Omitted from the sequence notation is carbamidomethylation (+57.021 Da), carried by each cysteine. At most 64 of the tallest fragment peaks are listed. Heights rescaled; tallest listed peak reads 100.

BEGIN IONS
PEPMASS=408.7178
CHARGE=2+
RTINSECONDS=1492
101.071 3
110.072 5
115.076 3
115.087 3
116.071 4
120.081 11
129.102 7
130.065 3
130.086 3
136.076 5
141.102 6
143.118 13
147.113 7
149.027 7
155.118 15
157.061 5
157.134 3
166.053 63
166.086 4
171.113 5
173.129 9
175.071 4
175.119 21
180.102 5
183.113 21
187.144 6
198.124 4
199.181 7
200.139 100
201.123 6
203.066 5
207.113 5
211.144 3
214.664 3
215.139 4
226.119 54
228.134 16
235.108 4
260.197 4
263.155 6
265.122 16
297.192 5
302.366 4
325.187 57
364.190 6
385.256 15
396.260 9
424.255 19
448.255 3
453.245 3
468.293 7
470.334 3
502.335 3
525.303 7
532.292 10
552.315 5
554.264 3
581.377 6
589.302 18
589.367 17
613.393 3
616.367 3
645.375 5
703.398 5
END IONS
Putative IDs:
1. NLPQVVM[Oxidation] (highly likely)
Modified residues: oxidation on M7
Formula: C35H61N9O11S
Theoretical neutral mass: 815.4211 Da
Mass error: -0.1 ppm
Cleavages seen: 5 of 6
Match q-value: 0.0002
Precursor neutral mass: 815.421 Da
Cleavage: one end was not made by the enzyme
Order not fixed by the main ion series: N1-L2
Peak assignments:
m/z 101.07: imm. Q
m/z 166.05: y1
m/z 198.12: internal PQ-CO
m/z 200.14: a2
m/z 201.12: y2-CH4SO
m/z 211.14: internal LP
m/z 226.12: internal PQ
m/z 228.13: b2
m/z 265.12: y2
m/z 297.19: a3
m/z 325.19: b3
m/z 364.19: y3
m/z 424.26: internal PQVV
m/z 453.25: b4
m/z 525.30: y5-CH4SO
m/z 552.32: b5
m/z 589.30: y5

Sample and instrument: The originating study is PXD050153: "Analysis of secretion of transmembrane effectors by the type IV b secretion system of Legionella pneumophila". The sample comes from Legionella pneumophila. The protease here was trypsin. Fragment spectra were generated by HCD and measured on Q Exactive.